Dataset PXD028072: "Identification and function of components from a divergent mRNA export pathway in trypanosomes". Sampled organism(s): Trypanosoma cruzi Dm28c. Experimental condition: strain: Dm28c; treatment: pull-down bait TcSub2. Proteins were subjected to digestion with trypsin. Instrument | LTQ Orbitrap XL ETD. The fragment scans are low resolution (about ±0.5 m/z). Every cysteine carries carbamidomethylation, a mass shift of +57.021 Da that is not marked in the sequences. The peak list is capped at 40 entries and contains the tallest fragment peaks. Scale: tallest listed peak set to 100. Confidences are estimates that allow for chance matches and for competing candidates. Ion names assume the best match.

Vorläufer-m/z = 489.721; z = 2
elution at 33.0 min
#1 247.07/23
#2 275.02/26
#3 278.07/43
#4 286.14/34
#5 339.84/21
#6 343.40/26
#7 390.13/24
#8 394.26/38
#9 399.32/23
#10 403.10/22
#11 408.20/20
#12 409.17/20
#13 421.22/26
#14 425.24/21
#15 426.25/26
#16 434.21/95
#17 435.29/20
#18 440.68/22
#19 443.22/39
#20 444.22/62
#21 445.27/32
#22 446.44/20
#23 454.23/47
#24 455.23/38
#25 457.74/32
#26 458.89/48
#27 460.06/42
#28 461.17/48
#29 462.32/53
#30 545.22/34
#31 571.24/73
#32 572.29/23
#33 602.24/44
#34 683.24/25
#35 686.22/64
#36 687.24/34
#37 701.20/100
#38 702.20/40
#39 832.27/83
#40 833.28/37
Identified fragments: 278.07 y2 | 434.21 y4 | 571.24 y5 | 286.14 y5 2+ | 686.22 y6 | 394.26 y7 2+ | 408.20 b3 | 545.22 b4 | 602.24 b5 | 701.20 b6 | 832.27 b7 | 275.02 b2-H2O | 390.13 b3-H2O | 683.24 b6-H2O | 435.29 y4 isotope | 572.29 y5 isotope | 687.24 y6 isotope | 702.20 b6 isotope | 833.28 b7 isotope
Candidate peptides:
- (fo)-YTDHGVMK (very likely)
Modified residues: formylation on the N-terminus; Elemental formula: C42H63N11O14S; Backbone bonds with an ion: 7 of 7; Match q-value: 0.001; Source protein: RNA helicase (TCDM_04204, V5B1V6); Organism: Trypanosoma cruzi; Observed mass: 977.427 Da; Stretches of unproven order: none